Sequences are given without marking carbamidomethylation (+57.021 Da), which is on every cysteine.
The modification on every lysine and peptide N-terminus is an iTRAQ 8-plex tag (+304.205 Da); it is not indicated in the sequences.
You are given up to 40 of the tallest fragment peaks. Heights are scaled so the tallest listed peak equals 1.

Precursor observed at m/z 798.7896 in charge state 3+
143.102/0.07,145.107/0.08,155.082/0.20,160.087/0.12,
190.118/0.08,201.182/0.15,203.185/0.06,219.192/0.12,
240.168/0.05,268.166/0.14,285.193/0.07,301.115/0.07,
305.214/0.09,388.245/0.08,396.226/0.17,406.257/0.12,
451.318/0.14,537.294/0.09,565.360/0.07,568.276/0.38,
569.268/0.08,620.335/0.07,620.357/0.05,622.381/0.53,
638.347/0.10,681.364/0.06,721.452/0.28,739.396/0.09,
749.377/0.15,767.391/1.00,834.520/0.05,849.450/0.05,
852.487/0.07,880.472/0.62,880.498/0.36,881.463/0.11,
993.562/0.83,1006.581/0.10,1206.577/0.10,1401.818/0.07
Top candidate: TMTEIIPGLQGDIVGNK [very strong]
Calculated monoisotopic mass: 2393.3450 Da
Matched intensity: 74%
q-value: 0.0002
Neutral mass: 2393.347 Da
Ion assignments:
143.102/0.07 [unassigned],145.107/0.08 [unassigned],155.082/0.20 [int. PG],160.087/0.12 [unassigned],
190.118/0.08 [unassigned],201.182/0.15 [unassigned],203.185/0.06 [unassigned],219.192/0.12 [unassigned],
240.168/0.05 [unassigned],268.166/0.14 [int. IPG],285.193/0.07 [unassigned],301.115/0.07 [int. QGD],
305.214/0.09 [whole tag],388.245/0.08 [unassigned],396.226/0.17 [int. PGLQ],406.257/0.12 [b1],
451.318/0.14 [y1],537.294/0.09 [b2],565.360/0.07 [y2],568.276/0.38 [int. PGLQGD],
569.268/0.08 [unassigned],620.335/0.07 [b3-H2O],620.357/0.05 [unassigned],622.381/0.53 [y3],
638.347/0.10 [b3],681.364/0.06 [unassigned],721.452/0.28 [y4],739.396/0.09 [a4],
749.377/0.15 [b4-H2O],767.391/1.00 [b4],834.520/0.05 [unassigned],849.450/0.05 [unassigned],
852.487/0.07 [unassigned],880.472/0.62 [b5],880.498/0.36 [unassigned],881.463/0.11 [unassigned],
993.562/0.83 [b6],1006.581/0.10 [y7],1206.577/0.10 [unassigned],1401.818/0.07 [unassigned]

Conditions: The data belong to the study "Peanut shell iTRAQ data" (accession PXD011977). This one is from Arachis hypogaea. Experimental condition: run type: fraction series; material: shell; extract: high-pH reversed-phase peptide fraction; itraq channels: mixed treatment conditions. Proteolytic enzyme: trypsin. The instrument in this experiment was TripleTOF 5600.